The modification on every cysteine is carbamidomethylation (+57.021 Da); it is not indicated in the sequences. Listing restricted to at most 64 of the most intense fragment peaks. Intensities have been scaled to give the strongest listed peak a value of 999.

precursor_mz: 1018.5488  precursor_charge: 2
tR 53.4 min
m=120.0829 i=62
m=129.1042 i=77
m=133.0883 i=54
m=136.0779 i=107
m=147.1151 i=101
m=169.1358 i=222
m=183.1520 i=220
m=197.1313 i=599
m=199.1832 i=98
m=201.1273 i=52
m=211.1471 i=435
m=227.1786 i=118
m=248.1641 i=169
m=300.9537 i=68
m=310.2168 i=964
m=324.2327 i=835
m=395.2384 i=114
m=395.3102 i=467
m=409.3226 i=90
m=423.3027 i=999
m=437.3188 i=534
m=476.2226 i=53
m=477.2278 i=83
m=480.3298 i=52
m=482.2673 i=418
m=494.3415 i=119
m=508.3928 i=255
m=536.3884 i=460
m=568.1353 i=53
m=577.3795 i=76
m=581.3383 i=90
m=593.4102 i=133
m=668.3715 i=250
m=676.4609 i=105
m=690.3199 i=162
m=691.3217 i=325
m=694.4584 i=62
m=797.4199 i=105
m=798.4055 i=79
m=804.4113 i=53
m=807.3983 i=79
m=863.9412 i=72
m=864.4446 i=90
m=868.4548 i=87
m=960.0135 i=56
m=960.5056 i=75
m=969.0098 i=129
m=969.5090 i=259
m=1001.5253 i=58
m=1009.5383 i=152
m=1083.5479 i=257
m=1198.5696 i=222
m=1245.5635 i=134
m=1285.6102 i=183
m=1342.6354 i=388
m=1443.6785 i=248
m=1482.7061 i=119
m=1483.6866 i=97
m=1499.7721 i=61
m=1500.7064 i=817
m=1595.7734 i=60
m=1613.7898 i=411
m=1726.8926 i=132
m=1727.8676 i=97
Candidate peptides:
  VPIILGTGSN[+0.9840]NTAESVSFTK: 0.95
Mods: deamidation on N10 | Formula: C89H146N22O32 | Share of listed intensity explained: 86% | Bond coverage: 19 of 19 | Protein match: 4-hydroxy-tetrahydrodipicolinate synthase (dapA, A0A2X0RXX7) | Position in protein: 72-91 | Residues the ladder does not order: none
Fragment annotation: b4 (423.30); b3 (310.22); internal PII (324.23); y15 (1500.71); b2 (197.13); internal PIIL (437.32); a4 (395.31); b5 (536.39); internal PI (211.15); y4 (482.27); y16 (1613.79); y13 (1342.64); y9 (969.51); y10 (1083.55); a5 (508.39); y6 (668.37); y14 (1443.68); a2 (169.14); y11 (1198.57); internal PI-CO (183.15); y12 (1285.61); y2 (248.16); precursor-H2O(2+) (1009.54); b6 (593.41); y19(2+) (969.01); internal PIILG (494.34); y15-H2O (1482.71); internal II (227.18); y3 (395.24); y7 (797.42); y1 (147.12); internal II-CO (199.18); y15-NH3 (1483.69); y5 (581.34); y17(2+)+i (864.44); y8 (868.45); y16(2+) (807.40); y1-H2O (129.10); y19-NH3(2+) (960.51); y17(2+) (863.94); immonium F (120.08); b7 (694.46); y16-H2O (1595.77); y19-H2O(2+) (960.01)

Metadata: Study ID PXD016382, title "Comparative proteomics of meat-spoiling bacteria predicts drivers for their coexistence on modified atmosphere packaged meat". Digestion enzyme: trypsin. Measured on Q Exactive HF-X (HCD).